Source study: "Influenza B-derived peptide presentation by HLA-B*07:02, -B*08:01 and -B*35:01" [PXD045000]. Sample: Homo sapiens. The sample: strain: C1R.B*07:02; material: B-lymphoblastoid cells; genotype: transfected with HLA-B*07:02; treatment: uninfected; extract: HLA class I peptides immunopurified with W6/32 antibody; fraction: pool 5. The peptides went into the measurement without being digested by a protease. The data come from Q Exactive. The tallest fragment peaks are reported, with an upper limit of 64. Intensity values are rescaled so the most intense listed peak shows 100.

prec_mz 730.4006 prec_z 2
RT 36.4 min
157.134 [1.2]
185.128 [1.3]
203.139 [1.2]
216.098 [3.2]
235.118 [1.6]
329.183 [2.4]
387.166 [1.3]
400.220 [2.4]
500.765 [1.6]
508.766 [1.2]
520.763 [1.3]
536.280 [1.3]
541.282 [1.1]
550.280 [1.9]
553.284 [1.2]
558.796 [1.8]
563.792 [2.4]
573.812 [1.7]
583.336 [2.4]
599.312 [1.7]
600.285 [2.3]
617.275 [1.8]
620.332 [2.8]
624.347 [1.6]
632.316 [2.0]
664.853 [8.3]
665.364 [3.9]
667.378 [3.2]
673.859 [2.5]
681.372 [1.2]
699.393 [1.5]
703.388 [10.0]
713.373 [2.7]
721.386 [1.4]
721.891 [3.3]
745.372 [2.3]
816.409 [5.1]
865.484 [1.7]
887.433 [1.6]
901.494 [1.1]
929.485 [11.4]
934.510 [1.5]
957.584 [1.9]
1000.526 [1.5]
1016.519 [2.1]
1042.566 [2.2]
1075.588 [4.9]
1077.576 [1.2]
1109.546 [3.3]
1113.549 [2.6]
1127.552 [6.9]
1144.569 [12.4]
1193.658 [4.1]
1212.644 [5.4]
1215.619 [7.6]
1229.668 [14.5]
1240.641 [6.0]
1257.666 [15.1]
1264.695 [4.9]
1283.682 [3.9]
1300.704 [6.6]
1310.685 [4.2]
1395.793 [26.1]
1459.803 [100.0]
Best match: SPRM(ox)EKALSQLAL 99%
Mods: oxidation on M4
Theoretical neutral mass: 1458.7864 Da
Precursor error: +0.1 ppm
Backbone bonds with an ion: 8 of 12
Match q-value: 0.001
Species: Homo sapiens
Observed mass: 1458.787 Da
Assigned peaks: p at 1459.803; b11 at 1257.666; a11 at 1229.668; b10 at 1144.569; b8 at 929.485; b12++ at 664.853; b10-NH3 at 1127.552; b11-NH3 at 1240.641; b7 at 816.409; b12-CH4SO at 1264.695; b12-H2O at 1310.685; b11-CH4SO at 1193.658; p-NH3++ at 721.891; b11-H2O++ at 620.332; b10-H2O++ at 563.792; ALSQ internal at 400.220; EKA internal at 329.183; b6 at 745.372; b9 at 1016.519; b5 at 617.275; b8-CH4SO at 865.484; p-H2O++ at 721.386; y2-H2O at 185.128; y2 at 203.139; b9++ at 508.766; b6-CH4SO at 681.372; a8 at 901.494